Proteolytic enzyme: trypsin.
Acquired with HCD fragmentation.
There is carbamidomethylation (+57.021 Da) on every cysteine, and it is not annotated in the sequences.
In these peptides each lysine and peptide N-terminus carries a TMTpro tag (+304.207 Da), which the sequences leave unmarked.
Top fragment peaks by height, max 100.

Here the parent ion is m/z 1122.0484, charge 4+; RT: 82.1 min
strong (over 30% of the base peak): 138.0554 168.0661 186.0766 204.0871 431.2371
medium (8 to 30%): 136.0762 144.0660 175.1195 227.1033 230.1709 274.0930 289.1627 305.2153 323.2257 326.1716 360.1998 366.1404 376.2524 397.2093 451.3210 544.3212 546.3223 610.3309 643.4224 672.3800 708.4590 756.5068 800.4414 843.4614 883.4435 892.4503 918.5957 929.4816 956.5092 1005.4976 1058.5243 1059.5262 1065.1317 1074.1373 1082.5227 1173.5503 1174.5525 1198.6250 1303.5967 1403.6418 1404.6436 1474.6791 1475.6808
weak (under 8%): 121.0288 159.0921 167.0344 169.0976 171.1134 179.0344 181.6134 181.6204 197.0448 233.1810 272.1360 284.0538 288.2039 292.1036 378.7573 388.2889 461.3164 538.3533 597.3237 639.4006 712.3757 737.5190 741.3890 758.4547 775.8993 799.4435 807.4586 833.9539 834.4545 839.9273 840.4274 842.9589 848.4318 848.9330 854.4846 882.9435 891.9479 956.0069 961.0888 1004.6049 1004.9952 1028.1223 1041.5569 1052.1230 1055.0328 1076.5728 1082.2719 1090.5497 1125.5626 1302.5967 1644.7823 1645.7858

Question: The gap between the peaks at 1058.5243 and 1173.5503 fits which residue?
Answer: They sit 115.0260 apart, and that matches aspartate (D) (residue mass 115.0269).

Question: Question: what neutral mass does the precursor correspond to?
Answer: 4484.164 Da, which is the difference m/z − 1.00728 multiplied by 4.

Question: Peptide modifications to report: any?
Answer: Yes, specifically phosphorylation on S3.

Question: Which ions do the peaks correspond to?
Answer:
m/z 175.1195: y1
m/z 289.1627: y2
m/z 360.1998: y3
m/z 431.2371: y4
m/z 544.3212: y5
m/z 672.3800: y6
m/z 800.4414: y7
m/z 929.4816: y8
m/z 1058.5243: y9
m/z 1173.5503: y10
m/z 1302.5967: y11
m/z 1403.6418: y12
m/z 1474.6791: y13
m/z 1644.7823: y15
m/z 461.3164: b1
m/z 854.4846: b4
m/z 712.3757: b9^2
m/z 848.4318: b12^2
m/z 891.9479: b13^2
m/z 1004.9952: b15^2
m/z 272.1360: y2-NH3
m/z 643.4224: b3-H3PO4
m/z 756.5068: b4-H3PO4
m/z 378.7573: b4-H3PO4^2
m/z 610.3309: b8-H2O^2
m/z 799.4435: b12-H3PO4^2
m/z 842.9589: b13-H3PO4^2
m/z 882.9435: b13-H2O^2
m/z 956.0069: b15-H3PO4^2
m/z 326.1716: internal PEV
m/z 397.2093: internal PEVA
m/z 136.0762: imm Y
m/z 159.0921: imm W
m/z 305.2153: intact tag
m/z 843.4614: b13-H3PO4^2 M+1
m/z 848.9330: b12^2 M+1
m/z 892.4503: b13^2 M+1
m/z 956.5092: b15-H3PO4^2 M+1
m/z 1005.4976: b15^2 M+1
m/z 1059.5262: y9 M+1
m/z 1174.5525: y10 M+1
m/z 1303.5967: y11 M+1
m/z 1404.6436: y12 M+1
m/z 1475.6808: y13 M+1
m/z 1645.7858: y15 M+1

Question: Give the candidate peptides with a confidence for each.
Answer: RLS[Phospho]LPNTAWGSQSPEVASYGGGAAVGLATEDEEQQLAANR
ID confidence: secure, 98%
Not ruled out: n/a

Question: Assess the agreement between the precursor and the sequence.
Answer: By calculation the m/z is 1122.0465, which means an error of +1.7 ppm.